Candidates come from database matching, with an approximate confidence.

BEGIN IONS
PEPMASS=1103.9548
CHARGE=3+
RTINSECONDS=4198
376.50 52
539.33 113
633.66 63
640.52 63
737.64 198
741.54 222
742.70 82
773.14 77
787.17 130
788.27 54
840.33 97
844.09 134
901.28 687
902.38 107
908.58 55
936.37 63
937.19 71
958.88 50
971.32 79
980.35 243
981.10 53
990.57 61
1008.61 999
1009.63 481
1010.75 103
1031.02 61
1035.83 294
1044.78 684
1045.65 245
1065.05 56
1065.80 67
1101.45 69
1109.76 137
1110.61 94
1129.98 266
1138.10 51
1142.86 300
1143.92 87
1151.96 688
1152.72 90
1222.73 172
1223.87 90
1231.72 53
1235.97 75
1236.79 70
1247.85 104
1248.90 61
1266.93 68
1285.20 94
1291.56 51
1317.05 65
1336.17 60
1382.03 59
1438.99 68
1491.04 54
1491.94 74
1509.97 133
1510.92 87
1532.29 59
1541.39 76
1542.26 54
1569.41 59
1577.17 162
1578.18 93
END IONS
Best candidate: no reliable match
Observed mass: 3308.843 Da

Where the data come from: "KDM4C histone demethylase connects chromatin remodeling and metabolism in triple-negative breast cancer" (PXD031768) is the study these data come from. The sample was prepared from Homo sapiens. The sample: extract: KDM4C chromatin immunoprecipitation (RIME). The digestion used trypsin. Instrument and fragmentation method: LTQ Orbitrap Velos, CID. MS2 resolution: low (0.5 m/z tolerance).